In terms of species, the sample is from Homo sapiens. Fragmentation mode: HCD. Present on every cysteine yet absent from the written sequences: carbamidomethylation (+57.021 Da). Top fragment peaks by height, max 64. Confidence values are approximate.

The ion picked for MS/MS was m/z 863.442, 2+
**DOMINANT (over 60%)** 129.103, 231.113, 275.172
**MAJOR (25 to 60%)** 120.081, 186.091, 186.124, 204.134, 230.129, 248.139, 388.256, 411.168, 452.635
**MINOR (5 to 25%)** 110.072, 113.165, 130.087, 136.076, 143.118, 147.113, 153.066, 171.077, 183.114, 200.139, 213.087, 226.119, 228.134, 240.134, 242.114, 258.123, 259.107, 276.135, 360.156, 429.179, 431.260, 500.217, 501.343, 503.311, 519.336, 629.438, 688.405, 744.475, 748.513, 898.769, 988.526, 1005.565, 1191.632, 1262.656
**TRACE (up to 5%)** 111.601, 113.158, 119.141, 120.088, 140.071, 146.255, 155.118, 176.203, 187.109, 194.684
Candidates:
1) QFTSAGENFDKLLAGK: 0.99
Formula: C77H120N20O25; Theoretical neutral mass: 1724.8733 Da; Matched intensity: 57%; Backbone bonds with an ion: 11 of 15; From protein: Cytosol aminopeptidase (LAP3, P28838); Species: Homo sapiens; Precursor neutral mass: 1724.869 Da; Order not fixed by the main ion series: Q1-F2, T3-S4, G6-E7, N8-F9
Fragment assignments:
120.081  Imm-F
129.103  y1-H2O
130.087  y1-NH3
147.113  y1
186.124  y2-H2O
187.109  y2-NH3
204.134  y2
248.139  a2
258.123  b2-H2O
259.107  b2-NH3
275.172  y3
276.135  b2
360.156  b3-NH3
388.256  y4
501.343  y5
629.438  y6
744.475  y7
1005.565  y9
1191.632  y11
1262.656  y12